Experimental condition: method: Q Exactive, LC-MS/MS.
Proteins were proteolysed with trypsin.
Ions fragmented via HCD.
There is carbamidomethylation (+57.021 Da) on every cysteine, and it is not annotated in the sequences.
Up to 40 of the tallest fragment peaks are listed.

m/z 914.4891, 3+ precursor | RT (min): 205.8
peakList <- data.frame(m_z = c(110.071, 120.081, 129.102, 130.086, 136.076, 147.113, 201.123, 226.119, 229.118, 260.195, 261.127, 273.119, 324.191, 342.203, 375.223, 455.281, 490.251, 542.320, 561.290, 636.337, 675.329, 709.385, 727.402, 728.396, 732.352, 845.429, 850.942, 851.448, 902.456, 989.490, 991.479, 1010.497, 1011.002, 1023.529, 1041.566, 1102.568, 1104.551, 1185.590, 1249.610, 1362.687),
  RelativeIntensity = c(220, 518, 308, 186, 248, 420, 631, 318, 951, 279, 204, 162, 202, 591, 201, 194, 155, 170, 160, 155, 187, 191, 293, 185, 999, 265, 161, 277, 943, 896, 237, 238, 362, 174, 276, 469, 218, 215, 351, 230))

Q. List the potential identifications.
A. EVILSGGAINSPQLLM(+15.99)LSGIGNADDLK [99%]

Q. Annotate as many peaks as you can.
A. {"129.102": "y_1-H2O", "130.086": "y_1-NH3", "147.113": "y_1", "201.123": "a_2", "226.119": "int(PQ)", "229.118": "b_2", "260.195": "y_2", "261.127": "int(LM(+15.99))", "273.119": "int(SGGA)", "324.191": "b_3-H2O", "342.203": "b_3", "375.223": "y_3", "455.281": "b_4", "490.251": "y_4", "542.320": "b_5", "561.290": "y_5", "675.329": "y_6", "709.385": "b_8-H2O", "727.402": "b_8", "732.352": "y_7", "845.429": "y_8", "850.942": "y_16++", "851.448": "y_16++ isotope", "902.456": "y_9", "989.490": "y_10", "1023.529": "b_11-H2O", "1041.566": "b_11", "1102.568": "y_11", "1249.610": "y_12", "1362.687": "y_13"}

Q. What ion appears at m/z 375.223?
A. The ion at m/z 375.223 is y_3, corresponding to the last 3 residues (DLK), charge 1+.

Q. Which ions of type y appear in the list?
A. y1, y2, y3, y4, y5, y6, y7, y8, y9, y10, y11, y12, y13 and y16.

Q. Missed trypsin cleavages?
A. None.